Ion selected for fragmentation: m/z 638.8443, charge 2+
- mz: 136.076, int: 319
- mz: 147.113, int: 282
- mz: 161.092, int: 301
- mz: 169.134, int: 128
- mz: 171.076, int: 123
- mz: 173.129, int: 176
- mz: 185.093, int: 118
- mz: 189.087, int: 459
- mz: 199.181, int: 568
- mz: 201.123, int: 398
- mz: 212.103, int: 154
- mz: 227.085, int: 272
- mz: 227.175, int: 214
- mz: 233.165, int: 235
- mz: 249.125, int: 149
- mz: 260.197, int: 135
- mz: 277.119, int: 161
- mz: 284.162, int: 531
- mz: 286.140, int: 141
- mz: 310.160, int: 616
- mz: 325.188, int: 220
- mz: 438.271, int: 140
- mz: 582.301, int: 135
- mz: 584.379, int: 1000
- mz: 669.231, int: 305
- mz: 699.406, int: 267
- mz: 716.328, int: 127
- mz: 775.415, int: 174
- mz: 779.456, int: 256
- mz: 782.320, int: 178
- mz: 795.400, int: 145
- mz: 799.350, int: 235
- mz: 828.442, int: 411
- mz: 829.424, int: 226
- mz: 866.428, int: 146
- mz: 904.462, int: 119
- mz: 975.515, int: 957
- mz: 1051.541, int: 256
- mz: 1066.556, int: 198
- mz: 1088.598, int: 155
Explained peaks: 584.379 -> y5, 975.515 -> y8, 199.181 -> int. LL-CO, 284.162 -> b3-H2O, 189.087 -> b2, 828.442 -> y7, 201.123 -> int. SI, 161.092 -> a2, 147.113 -> y1, 699.406 -> y6, 325.188 -> int. PNL, 227.175 -> int. LL, 173.129 -> int. SI-CO, 277.119 -> int. FE, 1088.598 -> y9, 212.103 -> int. PN, 249.125 -> int. FE-CO, 438.271 -> int. PNLL, 260.197 -> y2, 171.076 -> b2-H2O
Ranked matches: {"TSIFEDPNLLK": 0.99}
Modifications: none
Formula: C58H93N13O19
Theoretical neutral mass: 1275.6711 Da
Explained intensity: 61%
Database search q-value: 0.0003
Order taken from the database: T1-S2, P7-L9

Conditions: Recorded for this sample: organism: Plasmodium falciparum; strain: NF54; extract: streptavidin pull-down of biotinylated proteins; method: nanoLC-MS/MS Orbitrap Exploris 480 DDA positive mode. Protein digestion was performed with trypsin. Peptides were fragmented with HCD.